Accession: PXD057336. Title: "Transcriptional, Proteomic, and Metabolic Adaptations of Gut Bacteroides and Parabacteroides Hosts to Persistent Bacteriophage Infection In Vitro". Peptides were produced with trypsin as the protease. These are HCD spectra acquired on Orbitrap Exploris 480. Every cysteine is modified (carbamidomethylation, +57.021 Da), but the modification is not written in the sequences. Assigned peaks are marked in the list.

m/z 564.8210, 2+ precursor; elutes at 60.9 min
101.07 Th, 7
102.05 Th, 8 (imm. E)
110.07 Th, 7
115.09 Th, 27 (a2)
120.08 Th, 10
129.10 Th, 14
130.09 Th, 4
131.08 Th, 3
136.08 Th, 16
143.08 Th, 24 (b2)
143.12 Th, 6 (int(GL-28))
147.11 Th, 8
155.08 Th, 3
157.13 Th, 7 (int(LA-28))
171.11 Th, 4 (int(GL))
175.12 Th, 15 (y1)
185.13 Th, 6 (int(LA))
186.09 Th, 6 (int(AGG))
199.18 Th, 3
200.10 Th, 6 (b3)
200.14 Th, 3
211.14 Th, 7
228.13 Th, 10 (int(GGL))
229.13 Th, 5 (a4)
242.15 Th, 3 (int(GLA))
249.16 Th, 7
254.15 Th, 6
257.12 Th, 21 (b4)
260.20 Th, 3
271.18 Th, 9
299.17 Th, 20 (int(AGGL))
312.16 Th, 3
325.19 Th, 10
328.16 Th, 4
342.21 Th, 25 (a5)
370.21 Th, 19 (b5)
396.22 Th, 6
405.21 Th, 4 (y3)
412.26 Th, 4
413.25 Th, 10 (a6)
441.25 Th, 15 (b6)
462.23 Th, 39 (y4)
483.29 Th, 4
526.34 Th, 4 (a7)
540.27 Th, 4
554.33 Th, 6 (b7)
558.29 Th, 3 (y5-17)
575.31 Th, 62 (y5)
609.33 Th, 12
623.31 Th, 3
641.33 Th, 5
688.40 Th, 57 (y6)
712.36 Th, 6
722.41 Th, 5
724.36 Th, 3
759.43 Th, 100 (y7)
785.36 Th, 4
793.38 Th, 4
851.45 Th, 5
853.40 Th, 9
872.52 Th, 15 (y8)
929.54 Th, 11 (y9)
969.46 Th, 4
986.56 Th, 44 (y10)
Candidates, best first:
#1 AAGGLAIIGTER - almost certain, 99%
Mods: none | Chemical formula: C48H85N15O16 | Error: -2.1 ppm | Intensity explained: 74% | Residues the ladder does not order: T10-E11
Another precursor seems to contribute: KGPEQTAQEIGEYLK, charge 3, m/z 564.29; its peaks: y1 (147.11) | y2 (260.20) | y5 (609.33) | b6 (641.33) | b7 (712.36) | y6 (722.41) | y7 (851.45) | b9 (969.46)